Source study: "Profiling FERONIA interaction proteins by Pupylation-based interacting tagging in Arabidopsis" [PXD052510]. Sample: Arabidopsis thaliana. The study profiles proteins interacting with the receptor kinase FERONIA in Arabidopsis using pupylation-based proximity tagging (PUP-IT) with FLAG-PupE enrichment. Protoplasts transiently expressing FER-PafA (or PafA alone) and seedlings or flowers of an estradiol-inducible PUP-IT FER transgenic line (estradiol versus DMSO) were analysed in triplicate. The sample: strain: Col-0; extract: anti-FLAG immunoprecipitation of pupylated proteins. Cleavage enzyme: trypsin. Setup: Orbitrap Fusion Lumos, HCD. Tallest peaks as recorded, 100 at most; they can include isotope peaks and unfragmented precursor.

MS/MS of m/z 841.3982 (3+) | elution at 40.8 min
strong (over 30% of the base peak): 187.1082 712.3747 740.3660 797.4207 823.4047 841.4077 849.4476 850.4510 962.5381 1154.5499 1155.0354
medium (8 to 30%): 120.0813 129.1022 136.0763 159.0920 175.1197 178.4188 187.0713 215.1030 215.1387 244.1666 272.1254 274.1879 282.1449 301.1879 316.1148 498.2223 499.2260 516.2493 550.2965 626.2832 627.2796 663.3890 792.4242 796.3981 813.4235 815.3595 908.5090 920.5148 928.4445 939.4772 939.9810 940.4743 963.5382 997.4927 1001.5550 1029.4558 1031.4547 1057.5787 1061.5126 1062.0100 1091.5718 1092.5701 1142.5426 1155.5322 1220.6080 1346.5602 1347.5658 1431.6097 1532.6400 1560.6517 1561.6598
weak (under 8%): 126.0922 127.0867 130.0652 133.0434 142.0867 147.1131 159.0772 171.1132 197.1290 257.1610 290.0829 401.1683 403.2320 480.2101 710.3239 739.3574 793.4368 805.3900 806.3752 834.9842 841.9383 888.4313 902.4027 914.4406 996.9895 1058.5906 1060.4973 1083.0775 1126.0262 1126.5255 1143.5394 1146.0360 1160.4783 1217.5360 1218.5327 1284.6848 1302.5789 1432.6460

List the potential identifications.
DVGEEDLRDLC[Carbamidomethyl]EEIGEIFEVR
Probability correct: 0.99

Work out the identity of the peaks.
  120.0813 imm F
  133.0434 imm C(cam)
  159.0772 int(GE-28)
  171.1132 int(IG)
  175.1197 y(1)
  187.0713 int(GE)
  187.1082 a(2)
  215.1030 b(2)
  257.1610 y(2)-17
  272.1254 b(3)
  274.1879 y(2)
  290.0829 int(C[Carbamidomethyl]E)
  316.1148 int(GEE)
  401.1683 b(4)
  403.2320 y(3)
  550.2965 y(4)
  663.3890 y(5)
  792.4242 y(6)
  849.4476 y(7)
  850.4510 y(7) isotope
  914.4406 b(8)
  939.4772 y(15)^2+
  939.9810 y(15)^2+ isotope
  940.4743 y(15)^2+ 2nd isotope
  962.5381 y(8)
  963.5382 y(8) isotope
  996.9895 y(16)^2+
  997.4927 y(16)^2+ isotope
  1029.4558 b(9)
  1060.4973 b(18)^2+
  1061.5126 y(17)^2+
  1062.0100 y(17)^2+ isotope
  1091.5718 y(9)
  1092.5701 y(9) isotope
  1126.0262 y(18)^2+
  1126.5255 y(18)^2+ isotope
  1142.5426 b(10)
  1143.5394 b(10) isotope
  1146.0360 y(19)-17^2+
  1154.5499 y(19)^2+
  1220.6080 y(10)
  1302.5789 b(11)
  1431.6097 b(12)
  1560.6517 b(13)
  1561.6598 b(13) isotope

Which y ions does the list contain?
y1, y2, y3, y4, y5, y6, y7, y8, y9, y10, y15, y16, y17, y18 and y19.

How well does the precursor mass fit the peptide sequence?
m/z calculated: 841.3954. Resulting error: +3.4 ppm.

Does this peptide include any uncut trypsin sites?
Missed after R8; count 1.

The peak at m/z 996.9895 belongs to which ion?
The peak at m/z 996.9895 is the ion y(16)^2+, which here means the last 16 residues (DLRDLCEEIGEIFEVR), charge 2+.